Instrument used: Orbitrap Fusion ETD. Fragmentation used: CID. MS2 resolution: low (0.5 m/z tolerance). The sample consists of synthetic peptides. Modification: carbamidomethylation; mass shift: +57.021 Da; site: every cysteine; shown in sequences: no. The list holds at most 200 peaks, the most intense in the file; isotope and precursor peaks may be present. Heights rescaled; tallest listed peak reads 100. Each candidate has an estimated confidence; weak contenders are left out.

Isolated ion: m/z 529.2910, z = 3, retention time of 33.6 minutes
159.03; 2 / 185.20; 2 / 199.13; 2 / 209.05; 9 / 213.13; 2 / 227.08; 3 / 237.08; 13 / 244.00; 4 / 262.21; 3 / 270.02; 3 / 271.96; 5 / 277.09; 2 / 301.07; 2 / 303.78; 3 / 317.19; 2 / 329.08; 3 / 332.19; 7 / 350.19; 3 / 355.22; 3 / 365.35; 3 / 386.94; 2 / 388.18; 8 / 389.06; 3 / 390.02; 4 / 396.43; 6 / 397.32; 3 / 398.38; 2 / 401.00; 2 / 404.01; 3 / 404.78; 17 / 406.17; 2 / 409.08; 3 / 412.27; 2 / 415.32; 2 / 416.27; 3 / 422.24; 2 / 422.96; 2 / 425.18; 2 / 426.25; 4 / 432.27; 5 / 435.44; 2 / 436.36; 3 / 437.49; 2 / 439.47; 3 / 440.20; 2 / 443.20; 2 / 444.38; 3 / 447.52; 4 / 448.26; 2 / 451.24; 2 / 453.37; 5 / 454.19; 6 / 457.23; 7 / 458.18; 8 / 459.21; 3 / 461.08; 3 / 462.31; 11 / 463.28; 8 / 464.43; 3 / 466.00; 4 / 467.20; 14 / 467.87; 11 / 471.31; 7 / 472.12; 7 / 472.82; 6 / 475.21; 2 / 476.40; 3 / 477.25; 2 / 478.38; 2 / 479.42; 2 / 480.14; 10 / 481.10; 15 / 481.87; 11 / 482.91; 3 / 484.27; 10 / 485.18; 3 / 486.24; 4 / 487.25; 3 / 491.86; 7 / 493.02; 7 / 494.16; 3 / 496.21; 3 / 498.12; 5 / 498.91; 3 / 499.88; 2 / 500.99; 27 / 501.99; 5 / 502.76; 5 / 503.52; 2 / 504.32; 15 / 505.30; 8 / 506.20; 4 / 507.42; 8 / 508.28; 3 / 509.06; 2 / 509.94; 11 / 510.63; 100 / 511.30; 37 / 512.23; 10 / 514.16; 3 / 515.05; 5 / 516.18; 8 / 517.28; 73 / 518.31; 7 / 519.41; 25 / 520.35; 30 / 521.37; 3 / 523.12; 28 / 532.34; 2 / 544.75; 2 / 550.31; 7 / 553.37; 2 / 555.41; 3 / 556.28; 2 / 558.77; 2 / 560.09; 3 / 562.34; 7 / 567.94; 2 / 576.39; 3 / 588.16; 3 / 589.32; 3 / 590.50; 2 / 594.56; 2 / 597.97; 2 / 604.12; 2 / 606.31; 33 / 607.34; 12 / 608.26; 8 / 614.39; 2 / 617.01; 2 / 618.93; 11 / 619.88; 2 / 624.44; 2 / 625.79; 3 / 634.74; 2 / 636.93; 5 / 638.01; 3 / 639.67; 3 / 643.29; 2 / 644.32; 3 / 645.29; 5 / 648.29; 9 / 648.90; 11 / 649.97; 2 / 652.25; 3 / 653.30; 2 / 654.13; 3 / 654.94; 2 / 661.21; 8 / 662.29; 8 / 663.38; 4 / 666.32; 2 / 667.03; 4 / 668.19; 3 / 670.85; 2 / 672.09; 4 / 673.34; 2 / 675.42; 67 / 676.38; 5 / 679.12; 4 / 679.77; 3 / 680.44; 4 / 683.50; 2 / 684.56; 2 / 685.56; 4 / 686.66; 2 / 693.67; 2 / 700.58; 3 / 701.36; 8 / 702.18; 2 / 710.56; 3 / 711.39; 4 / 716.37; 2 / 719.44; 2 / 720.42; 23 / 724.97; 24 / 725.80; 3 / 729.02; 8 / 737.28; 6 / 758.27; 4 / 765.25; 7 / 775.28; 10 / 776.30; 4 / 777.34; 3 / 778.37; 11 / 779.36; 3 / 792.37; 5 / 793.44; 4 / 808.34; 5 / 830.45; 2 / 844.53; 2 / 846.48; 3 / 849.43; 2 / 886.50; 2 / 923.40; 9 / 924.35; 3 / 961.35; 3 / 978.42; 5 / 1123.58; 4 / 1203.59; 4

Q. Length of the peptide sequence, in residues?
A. 14 residues.

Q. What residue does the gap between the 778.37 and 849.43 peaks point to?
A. A gap of 71.06 fits alanine (A), residue mass 71.04.

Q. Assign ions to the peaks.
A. y2 +DK (262.21), y4 +AF (480.14), y7++ +AEK (404.78), y8 +D (923.40), y10 +SI (1123.58), y11++ +I (618.93), y12++ +I (675.42), y13++ +V (724.97), b2 +HV (237.08), b3 +I (350.19), b5 +IS (550.31), b7 +ID (778.37), b8 +A (849.43), y9-H2O++ (509.94), a2 (209.05), y8++ or y4-H2O (462.31), b13++ or y6-NH3 (720.42), b7 13C (779.36), y8 13C (924.35)

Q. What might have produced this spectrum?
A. HVIISIDAEKAFDK
Match probability: 0.99

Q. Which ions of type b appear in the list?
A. b2, b3, b5, b7 and b8.

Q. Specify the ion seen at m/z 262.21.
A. At m/z 262.21: y2, corresponding to the last 2 residues (DK), charge 1+.